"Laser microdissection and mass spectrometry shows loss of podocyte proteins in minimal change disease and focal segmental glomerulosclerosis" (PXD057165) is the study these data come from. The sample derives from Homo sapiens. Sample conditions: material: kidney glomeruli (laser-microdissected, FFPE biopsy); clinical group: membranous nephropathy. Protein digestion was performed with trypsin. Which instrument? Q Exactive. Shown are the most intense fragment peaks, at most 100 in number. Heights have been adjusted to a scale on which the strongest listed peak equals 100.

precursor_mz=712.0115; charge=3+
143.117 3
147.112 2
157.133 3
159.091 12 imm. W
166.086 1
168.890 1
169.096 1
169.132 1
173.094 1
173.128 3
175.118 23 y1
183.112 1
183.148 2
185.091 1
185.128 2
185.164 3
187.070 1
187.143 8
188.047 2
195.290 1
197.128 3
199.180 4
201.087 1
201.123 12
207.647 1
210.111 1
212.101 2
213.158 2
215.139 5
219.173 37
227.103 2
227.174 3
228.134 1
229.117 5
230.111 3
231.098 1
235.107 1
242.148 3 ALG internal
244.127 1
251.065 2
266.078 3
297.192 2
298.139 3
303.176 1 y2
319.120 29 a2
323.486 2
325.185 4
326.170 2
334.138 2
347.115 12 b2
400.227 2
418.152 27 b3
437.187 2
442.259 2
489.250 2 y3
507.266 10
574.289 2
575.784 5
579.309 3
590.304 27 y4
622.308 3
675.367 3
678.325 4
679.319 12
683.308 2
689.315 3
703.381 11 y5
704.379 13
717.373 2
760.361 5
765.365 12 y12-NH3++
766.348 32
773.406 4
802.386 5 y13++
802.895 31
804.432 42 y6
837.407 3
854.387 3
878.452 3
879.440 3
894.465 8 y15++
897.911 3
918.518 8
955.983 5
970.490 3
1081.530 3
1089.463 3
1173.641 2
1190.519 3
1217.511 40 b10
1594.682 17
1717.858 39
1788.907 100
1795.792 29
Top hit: C[Carbamidomethyl]WALGFYPAEITLTWQR and a sodium ion in place of a proton (+21.982 Da), position not fixed by the fragments (good, 90%)
Neutral mass: 2133.013 Da